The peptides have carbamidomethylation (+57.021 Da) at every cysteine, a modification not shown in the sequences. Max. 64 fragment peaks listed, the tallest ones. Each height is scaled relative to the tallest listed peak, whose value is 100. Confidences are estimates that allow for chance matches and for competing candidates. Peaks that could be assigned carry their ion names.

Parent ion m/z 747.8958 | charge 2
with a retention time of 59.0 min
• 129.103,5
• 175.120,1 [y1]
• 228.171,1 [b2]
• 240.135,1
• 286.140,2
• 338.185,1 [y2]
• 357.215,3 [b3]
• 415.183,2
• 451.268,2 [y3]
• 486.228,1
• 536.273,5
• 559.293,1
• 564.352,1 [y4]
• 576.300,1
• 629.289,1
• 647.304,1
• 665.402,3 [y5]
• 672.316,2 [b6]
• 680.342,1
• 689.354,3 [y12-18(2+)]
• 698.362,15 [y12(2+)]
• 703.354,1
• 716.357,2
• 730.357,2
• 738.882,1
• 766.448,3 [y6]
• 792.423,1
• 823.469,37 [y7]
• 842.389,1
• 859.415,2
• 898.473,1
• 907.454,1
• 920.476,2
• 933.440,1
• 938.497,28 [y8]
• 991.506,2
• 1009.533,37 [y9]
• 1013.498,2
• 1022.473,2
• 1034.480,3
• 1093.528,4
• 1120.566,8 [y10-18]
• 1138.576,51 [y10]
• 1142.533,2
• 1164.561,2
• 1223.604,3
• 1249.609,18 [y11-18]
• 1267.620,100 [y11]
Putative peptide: VKEEADGTTLLYR
Confidence: 99%
Next best: none close
Modifications: none; Molecular formula: C65H107N17O23; Precursor mass error: +3.0 ppm; Backbone bonds with an ion: 12 of 12; Species: Toxoplasma gondii; Neutral mass: 1493.777 Da; Stretches of unproven order: none
Probable second peptide in the scan: KLGEMWNNTAADDKQPYEK (3+), giving y4 536.273, b5 559.293, y6 792.423, b7 859.415, y7 907.454, y10 1164.561

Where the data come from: Organisms in this study: Homo sapiens and Toxoplasma gondii RH. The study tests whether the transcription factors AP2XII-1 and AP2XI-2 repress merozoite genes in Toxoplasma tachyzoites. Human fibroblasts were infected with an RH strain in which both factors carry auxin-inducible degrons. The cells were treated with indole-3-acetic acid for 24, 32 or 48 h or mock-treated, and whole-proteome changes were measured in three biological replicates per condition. Sample conditions: strain: RH AP2XII-1 mAID / AP2XI-2 mAID; material: infected human foreskin fibroblast cells; genotype: AP2XII-1 and AP2XI-2 conditional double knockdown (auxin-inducible degron); treatment: indole-3-acetic acid (AP2 depletion); time: 48 h; medium: DMEM with 10% fetal bovine serum. Digestion of the proteins employed trypsin. Acquisition instrument: Q Exactive HF.